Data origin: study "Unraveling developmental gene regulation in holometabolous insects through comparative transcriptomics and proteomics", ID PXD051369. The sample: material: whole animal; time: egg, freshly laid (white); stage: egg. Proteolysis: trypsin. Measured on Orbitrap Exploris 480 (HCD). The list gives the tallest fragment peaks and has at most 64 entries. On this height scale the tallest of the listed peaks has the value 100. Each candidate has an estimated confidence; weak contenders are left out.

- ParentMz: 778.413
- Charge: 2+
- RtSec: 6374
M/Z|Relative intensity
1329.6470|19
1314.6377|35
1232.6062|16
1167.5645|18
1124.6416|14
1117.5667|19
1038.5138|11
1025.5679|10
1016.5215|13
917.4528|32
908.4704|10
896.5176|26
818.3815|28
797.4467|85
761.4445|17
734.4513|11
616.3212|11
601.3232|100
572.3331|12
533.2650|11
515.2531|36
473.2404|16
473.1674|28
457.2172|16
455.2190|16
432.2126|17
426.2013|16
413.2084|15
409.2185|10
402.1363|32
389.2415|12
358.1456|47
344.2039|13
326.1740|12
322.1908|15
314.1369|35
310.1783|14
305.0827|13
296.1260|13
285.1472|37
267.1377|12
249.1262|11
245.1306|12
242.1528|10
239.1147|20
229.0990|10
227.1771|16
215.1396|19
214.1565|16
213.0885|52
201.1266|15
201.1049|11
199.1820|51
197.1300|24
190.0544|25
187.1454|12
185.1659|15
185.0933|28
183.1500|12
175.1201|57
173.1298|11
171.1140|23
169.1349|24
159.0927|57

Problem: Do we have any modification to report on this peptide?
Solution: No, nothing to report.

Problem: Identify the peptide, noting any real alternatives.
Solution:
1. LLPDTVVMDVYYK, 0.99

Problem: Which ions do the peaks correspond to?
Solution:
a2 199.1820
b2 227.1771
y2 310.1783
y3 473.2404
y6 818.3815
y7 917.4528
y8 1016.5215
y9 1117.5667
y10 1232.6062
y11 1329.6470

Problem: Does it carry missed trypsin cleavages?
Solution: No.

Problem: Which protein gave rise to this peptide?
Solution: Amyloid protein-binding protein 2 (A0A8R2AJA2), residues 51 to 63.

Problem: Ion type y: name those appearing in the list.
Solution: y2, y3, y6, y7, y8, y9, y10 and y11.